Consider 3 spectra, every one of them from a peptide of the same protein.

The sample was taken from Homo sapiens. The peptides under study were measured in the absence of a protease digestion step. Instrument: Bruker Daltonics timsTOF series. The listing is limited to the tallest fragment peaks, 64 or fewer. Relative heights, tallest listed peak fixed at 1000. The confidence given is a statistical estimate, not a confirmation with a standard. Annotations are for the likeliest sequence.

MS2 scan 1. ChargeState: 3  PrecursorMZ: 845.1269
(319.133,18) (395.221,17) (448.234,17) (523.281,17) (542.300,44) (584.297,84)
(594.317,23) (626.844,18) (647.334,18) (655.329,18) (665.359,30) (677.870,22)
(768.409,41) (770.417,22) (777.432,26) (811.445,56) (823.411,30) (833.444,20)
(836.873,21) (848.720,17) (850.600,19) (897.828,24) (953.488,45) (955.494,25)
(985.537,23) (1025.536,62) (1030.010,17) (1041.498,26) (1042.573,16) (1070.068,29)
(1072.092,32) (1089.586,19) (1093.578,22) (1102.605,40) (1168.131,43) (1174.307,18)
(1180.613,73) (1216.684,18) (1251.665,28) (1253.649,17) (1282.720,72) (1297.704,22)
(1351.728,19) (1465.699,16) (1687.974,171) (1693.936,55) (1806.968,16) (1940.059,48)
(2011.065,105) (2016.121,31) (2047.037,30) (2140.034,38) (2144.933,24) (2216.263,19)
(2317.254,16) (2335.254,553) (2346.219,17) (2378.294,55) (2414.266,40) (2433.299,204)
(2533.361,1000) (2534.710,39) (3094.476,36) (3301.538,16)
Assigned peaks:
* 319.133 = y2
* 395.221 = b4
* 523.281 = b5
* 584.297 = y4
* 594.317 = b6
* 647.334 = b7-H2O
* 655.329 = y5
* 665.359 = b7
* 768.409 = y6
* 811.445 = y23 3+
* 953.488 = y8
* 1070.068 = y20 2+
* 1168.131 = y22 2+
* 1180.613 = y11
* 1216.684 = y23 2+
* 1251.665 = y12
* 1282.720 = b12
* 1940.059 = y18
* 2011.065 = y19
* 2335.254 = y22
* 2378.294 = b23
* 2533.361 = p
Candidate: TPPVQAAYQKVVAGVANALAHKYH (prob. 99%)

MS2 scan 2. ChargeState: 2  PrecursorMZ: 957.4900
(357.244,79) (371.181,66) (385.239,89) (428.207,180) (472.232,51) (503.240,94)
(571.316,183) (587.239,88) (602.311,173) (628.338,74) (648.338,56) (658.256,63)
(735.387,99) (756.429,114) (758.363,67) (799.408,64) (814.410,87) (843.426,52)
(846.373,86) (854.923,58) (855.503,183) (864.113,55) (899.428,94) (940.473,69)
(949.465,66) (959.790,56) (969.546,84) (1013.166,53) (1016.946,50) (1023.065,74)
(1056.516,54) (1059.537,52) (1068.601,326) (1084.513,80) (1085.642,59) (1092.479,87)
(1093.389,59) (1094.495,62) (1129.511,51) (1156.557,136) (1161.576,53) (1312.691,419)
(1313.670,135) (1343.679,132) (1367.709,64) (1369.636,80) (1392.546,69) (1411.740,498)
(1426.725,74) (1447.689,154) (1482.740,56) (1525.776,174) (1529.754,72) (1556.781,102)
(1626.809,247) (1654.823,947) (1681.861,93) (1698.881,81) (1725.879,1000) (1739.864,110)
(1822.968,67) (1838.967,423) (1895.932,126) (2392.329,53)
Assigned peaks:
* 357.244 = a4
* 371.181 = y4-H2O
* 385.239 = b4
* 428.207 = y5-H2O
* 503.240 = y6
* 571.316 = b5
* 602.311 = y7
* 628.338 = b6
* 648.338 = b12-NH3 2+
* 756.429 = b7
* 846.373 = y9
* 854.923 = b17-NH3 2+
* 855.503 = b8
* 899.428 = y18-NH3 2+
* 969.546 = b9
* 1068.601 = b10
* 1312.691 = b12
* 1343.679 = y14
* 1411.740 = b13
* 1525.776 = b15
* 1529.754 = y15
* 1626.809 = a16
* 1654.823 = b16
* 1725.879 = b17
* 1838.967 = b18
Candidate: VTALWGKVNVDEVGGEALG (prob. 99%)

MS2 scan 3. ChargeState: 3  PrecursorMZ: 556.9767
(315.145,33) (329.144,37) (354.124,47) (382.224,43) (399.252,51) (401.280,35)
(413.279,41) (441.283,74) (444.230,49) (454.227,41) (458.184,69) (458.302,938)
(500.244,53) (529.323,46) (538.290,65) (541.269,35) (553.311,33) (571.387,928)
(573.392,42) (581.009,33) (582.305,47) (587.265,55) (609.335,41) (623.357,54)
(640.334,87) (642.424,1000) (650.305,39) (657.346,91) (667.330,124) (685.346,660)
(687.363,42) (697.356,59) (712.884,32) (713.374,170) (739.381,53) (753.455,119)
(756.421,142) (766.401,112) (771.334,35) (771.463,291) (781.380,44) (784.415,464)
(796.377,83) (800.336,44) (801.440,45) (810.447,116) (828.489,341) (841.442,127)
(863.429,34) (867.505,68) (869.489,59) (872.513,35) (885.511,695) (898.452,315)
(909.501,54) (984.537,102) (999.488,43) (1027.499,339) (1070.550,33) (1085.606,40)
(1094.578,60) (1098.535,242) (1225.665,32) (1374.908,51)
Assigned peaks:
* 329.144 = NVD internal
* 401.280 = y3
* 413.279 = a4
* 441.283 = b4
* 458.184 = NVDE internal
* 458.302 = y4
* 538.290 = b5-H2O
* 571.387 = y5
* 642.424 = y6
* 657.346 = a6
* 667.330 = b6-H2O
* 685.346 = b6
* 712.884 = b14 2+
* 753.455 = y7-H2O
* 756.421 = a7
* 766.401 = b7-H2O
* 771.463 = y7
* 784.415 = b7
* 828.489 = y8
* 841.442 = b8
* 867.505 = y9-H2O
* 885.511 = y9
* 898.452 = b9
* 1027.499 = b10
* 1070.550 = a11
* 1098.535 = b11
Candidate: KVNVDEVGGEALGRLL (prob. 99%)

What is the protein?
Hemoglobin subunit beta (HBB, P68871).

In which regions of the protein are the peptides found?
VTALWGKVNVDEVGGEALG (12-30), KVNVDEVGGEALGRLL (18-33), TPPVQAAYQKVVAGVANALAHKYH (124-147).

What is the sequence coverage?
31% of the sequence (46 out of 147 residues).